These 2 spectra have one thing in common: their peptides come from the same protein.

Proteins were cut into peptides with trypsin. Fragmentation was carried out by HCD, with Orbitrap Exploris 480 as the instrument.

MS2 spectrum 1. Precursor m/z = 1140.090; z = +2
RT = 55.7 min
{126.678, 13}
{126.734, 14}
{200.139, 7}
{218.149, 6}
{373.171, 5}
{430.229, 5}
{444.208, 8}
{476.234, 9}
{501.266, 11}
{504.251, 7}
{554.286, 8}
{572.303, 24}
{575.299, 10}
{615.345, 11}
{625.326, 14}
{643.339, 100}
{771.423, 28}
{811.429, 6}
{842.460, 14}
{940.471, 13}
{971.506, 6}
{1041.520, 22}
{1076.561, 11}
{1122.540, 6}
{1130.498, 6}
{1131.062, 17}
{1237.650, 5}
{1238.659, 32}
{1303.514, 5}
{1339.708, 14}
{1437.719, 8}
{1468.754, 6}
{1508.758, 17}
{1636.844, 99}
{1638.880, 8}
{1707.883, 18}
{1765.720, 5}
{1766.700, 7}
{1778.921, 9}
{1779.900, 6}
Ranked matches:
1) KATEAAAPAETPVAEAPVVEEAK 99%
Assignments: 200.139 b2, 218.149 y2, 373.171 ATEA internal, 430.229 b4, 476.234 y4, 501.266 b5, 572.303 b6, 575.299 y5, 615.345 a7, 625.326 b7-H2O, 643.339 b7, 771.423 y7, 811.429 b9, 842.460 y8, 940.471 b10, 971.506 y9, 1041.520 b11, 1237.650 b13, 1238.659 y12, 1339.708 y13, 1437.719 b15, 1468.754 y14, 1508.758 b16, 1636.844 y16, 1707.883 y17, 1778.921 y18

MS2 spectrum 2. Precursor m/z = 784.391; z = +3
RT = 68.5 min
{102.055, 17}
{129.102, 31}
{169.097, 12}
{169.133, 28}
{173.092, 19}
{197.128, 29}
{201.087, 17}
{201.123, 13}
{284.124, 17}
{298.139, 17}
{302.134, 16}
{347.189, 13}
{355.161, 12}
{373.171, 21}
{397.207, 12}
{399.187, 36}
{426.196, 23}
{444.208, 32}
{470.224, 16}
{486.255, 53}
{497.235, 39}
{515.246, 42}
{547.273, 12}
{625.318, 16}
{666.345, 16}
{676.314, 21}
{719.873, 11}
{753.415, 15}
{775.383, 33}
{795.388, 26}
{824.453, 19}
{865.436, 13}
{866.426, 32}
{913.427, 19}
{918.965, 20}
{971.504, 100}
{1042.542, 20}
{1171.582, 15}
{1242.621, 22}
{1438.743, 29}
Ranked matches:
1) ATEAAAPAETPVAEAPVVEEAKAE 99%
Assignments: 102.055 Imm-E, 169.097 AP internal, 169.133 PV-CO internal, 173.092 b2, 197.128 PV internal, 201.087 y2-H2O, 284.124 b3-H2O, 298.139 PAE internal, 302.134 b3, 347.189 y3, 355.161 b4-H2O, 373.171 b4, 397.207 PVAE internal, 399.187 PAET internal, 426.196 b5-H2O, 444.208 b5, 486.255 y9 2+, 497.235 b6-H2O, 515.246 b6, 547.273 y5, 625.318 PVVEEA internal, 676.314 y6, 719.873 y14 2+, 775.383 y7, 913.427 b10, 918.965 y18 2+, 971.504 y9, 1042.542 y10, 1171.582 y11, 1242.621 y12, 1438.743 y14

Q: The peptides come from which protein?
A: Large ribosomal subunit protein bL17 (rplQ, A0A415N3D0, Bacteroides intestinalis).

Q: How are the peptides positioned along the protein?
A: KATEAAAPAETPVAEAPVVEEAK (139-161), ATEAAAPAETPVAEAPVVEEAKAE (140-163).

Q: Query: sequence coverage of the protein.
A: Coverage by residue: 25 of 163 (15%).